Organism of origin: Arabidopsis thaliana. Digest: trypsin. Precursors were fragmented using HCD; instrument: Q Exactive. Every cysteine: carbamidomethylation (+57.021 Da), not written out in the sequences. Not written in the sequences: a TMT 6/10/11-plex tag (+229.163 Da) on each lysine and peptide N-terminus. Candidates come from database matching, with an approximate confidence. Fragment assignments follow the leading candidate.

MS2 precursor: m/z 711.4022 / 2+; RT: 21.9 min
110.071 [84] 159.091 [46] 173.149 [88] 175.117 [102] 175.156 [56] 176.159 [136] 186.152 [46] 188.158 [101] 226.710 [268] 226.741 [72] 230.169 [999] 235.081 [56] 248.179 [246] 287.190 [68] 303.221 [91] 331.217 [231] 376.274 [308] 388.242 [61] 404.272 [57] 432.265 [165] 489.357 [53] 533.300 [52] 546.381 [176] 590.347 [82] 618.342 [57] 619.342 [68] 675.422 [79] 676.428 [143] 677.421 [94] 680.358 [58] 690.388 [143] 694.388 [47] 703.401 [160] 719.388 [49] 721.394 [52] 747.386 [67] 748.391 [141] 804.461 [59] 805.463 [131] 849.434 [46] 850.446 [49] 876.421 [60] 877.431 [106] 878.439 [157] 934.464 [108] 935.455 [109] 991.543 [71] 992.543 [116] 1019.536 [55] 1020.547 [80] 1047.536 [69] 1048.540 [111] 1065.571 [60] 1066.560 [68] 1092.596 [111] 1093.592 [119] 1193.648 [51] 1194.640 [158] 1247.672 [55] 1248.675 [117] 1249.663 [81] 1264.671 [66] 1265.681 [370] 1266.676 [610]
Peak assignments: 159.091 = immonium W, 230.169 = tag ion, 303.221 = a1, 331.217 = b1, 376.274 = y1, 404.272 = a2, 432.265 = b2, 489.357 = y2, 546.381 = y3, 590.347 = a3, 618.342 = b3, 675.422 = y4, 719.388 = a4, 747.386 = b4, 804.461 = y5, 876.421 = b5
Top candidate: TTWEEGLK
Conf.: firm, 99%
Modified residues: only the fixed ones
Formula: C59[13C]8H106N12[15N]2O19
Error: -4.9 ppm
Intensity explained: 32%
From protein: Trifunctional UDP-glucose 4,6-dehydratase/UDP-4-keto-6-deoxy-D-glucose 3,5-epimerase/UDP-4-keto-L-rhamnose-reductase RHM1 (RHM1, Q9SYM5)
Observed mass: 1420.790 Da